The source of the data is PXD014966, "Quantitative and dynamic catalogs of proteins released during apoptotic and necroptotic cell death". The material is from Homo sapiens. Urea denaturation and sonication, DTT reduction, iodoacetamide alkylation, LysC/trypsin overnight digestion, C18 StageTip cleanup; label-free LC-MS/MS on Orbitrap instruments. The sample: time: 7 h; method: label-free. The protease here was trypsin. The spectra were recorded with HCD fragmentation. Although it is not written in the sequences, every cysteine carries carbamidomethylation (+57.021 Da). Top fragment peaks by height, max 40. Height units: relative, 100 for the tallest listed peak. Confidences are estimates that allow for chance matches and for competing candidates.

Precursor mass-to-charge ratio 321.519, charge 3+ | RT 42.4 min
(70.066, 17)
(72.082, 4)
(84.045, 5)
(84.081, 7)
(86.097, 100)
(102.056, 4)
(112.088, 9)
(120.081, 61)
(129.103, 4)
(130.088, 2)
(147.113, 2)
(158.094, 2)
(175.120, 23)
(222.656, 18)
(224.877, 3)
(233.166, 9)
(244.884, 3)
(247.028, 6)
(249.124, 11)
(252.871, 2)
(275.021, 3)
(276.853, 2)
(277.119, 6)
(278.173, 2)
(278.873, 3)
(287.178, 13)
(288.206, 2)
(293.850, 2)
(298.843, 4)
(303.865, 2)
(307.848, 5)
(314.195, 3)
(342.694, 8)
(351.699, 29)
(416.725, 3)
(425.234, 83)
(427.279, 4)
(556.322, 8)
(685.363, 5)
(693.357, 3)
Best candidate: FLEELRR (98%)
Calculated mass: 961.5345 Da
Explained intensity: 63%
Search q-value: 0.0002
Peak annotations:
(70.066, 17) n/a
(72.082, 4) n/a
(84.045, 5) imm(E-H2O)
(84.081, 7) n/a
(86.097, 100) imm(L/I)
(102.056, 4) imm(E)
(112.088, 9) imm(R-NH3)
(120.081, 61) imm(F)
(129.103, 4) n/a
(130.088, 2) n/a
(147.113, 2) n/a
(158.094, 2) y1-NH3
(175.120, 23) y1
(222.656, 18) y3(2+)
(224.877, 3) n/a
(233.166, 9) a2
(244.884, 3) n/a
(247.028, 6) n/a
(249.124, 11) n/a
(252.871, 2) n/a
(275.021, 3) n/a
(276.853, 2) n/a
(277.119, 6) n/a
(278.173, 2) y4-H2O(2+)
(278.873, 3) n/a
(287.178, 13) y4(2+)
(288.206, 2) n/a
(293.850, 2) n/a
(298.843, 4) n/a
(303.865, 2) n/a
(307.848, 5) n/a
(314.195, 3) y2-NH3
(342.694, 8) y5-H2O(2+)
(351.699, 29) y5(2+)
(416.725, 3) n/a
(425.234, 83) n/a
(427.279, 4) y3-NH3
(556.322, 8) y4-NH3
(685.363, 5) y5-NH3
(693.357, 3) n/a